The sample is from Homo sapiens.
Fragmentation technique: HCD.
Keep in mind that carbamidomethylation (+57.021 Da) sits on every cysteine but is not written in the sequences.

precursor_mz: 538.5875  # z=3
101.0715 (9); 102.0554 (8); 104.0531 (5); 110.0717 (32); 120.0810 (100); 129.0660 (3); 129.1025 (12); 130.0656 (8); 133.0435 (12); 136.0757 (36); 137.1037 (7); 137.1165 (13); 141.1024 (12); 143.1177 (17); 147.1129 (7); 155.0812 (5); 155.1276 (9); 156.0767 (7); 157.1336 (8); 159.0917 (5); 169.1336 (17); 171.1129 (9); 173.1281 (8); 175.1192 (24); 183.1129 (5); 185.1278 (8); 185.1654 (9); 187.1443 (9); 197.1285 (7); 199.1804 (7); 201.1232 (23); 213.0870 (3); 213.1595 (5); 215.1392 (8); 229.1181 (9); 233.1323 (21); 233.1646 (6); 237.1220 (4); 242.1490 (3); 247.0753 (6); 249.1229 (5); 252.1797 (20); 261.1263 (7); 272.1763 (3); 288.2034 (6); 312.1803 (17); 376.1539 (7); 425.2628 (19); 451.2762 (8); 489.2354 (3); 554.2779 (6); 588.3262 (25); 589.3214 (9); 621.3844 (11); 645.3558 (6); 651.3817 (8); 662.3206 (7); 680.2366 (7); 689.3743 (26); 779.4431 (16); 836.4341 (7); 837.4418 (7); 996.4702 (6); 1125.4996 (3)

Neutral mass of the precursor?
1612.741 Da, the result of (m/z minus 1.00728) times 3.

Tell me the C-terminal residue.
Arginine, i.e. R.

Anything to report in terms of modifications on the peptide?
Yes, oxidation on M1.

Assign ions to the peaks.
{"175.1192": "y1 +R", "312.1803": "y2 +H", "425.2628": "y3 +L", "588.3262": "y4 +Y", "689.3743": "y5 +T", "836.4341": "y6 +F", "996.4702": "y7 +C", "1125.4996": "y8 +E", "261.1263": "b2 +M[+15.9949]L", "376.1539": "b3 +D", "489.2354": "b4 +I", "197.1285": "b2-CH4SO", "233.1323": "a2", "201.1232": "int(LD-CO)", "229.1181": "int(LD)", "249.1229": "int(FT)", "102.0554": "imm E", "104.0531": "imm M", "110.0717": "imm H", "120.0810": "imm F", "133.0435": "imm C(cam)", "136.0757": "imm Y", "837.4418": "y6+i"}

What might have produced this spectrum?
M[+15.9949]LDIECFTYLHR (confidence 99%)